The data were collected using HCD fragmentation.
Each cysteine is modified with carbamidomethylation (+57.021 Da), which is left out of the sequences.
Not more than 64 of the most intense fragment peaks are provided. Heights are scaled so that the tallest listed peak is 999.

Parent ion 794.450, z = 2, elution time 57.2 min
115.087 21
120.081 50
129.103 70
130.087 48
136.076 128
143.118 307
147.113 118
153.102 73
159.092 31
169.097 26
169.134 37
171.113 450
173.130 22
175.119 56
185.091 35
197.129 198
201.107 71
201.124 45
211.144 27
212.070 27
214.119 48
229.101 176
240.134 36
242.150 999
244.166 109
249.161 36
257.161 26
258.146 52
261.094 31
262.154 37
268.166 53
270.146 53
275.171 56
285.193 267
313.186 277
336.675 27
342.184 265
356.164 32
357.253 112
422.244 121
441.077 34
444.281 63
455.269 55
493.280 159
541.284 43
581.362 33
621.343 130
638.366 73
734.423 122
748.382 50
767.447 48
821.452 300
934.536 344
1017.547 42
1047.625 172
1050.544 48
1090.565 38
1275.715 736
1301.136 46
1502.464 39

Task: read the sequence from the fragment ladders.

The uncharged mass of the precursor at m/z 794.450 (2+) is 1586.885 Da.

Reading the y ions from the C-terminus, with water plus a proton (19.018) as the start:
y1 147.113: +128.095 = K
y2 275.171: +128.058 = Q
y3 422.244: +147.073 = F
y4 493.280: +71.036 = A
y5 621.343: +128.063 = Q
y6 734.423: +113.080 = L/I
y7 821.452: +87.029 = S
y8 934.536: +113.084 = L/I
y9 1047.625: +113.089 = L/I
y11 1275.715: +228.090 = possibly M + P, or N + N (order not shown)
MH+ minus the last y ion: 312.18 = a gap of unknown composition

b series, read from the N-terminus, starting from a proton (1.007):
b2 171.113: +170.106 = possibly A + V, or G + L/I (order not shown)
b3 242.150: +71.037 = A
b4 313.186: +71.036 = A
b6 541.284: +228.098 = possibly D + L/I, or E + V, or M + P, or N + N (order not shown)
b8 767.447: +226.163 = tentatively L/I + L/I

So far the sequence reads [170.106]AA[228.098]LLSLQAFQK, with masses in place of the unread parts. L is written for L/I.

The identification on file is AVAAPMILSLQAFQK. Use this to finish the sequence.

170.106 = AV (calculated 170.106)
228.098 = PM (calculated 228.093)
The whole peptide comes to 1586.885 Da, against 1586.885 measured.

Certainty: 0.99
Identified fragments:
m/z 120.081: imm. F
m/z 129.103: y1-H2O
m/z 130.087: y1-NH3
m/z 143.118: a2
m/z 147.113: y1
m/z 153.102: b2-H2O
m/z 169.097: int(AP)
m/z 171.113: b2
m/z 173.130: int(LS-CO)
m/z 201.107: int(PM-CO)
m/z 201.124: int(LS)
m/z 229.101: int(PM)
m/z 240.134: int(AAP)
m/z 242.150: b3
m/z 257.161: y2-H2O
m/z 258.146: y2-NH3
m/z 275.171: y2
m/z 285.193: a4
m/z 313.186: b4
m/z 342.184: int(PMI)
m/z 422.244: y3
m/z 455.269: int(PMIL)
m/z 493.280: y4
m/z 541.284: b6
m/z 621.343: y5
m/z 638.366: y11++
m/z 734.423: y6
m/z 767.447: b8
m/z 821.452: y7
m/z 934.536: y8
m/z 1047.625: y9
m/z 1275.715: y11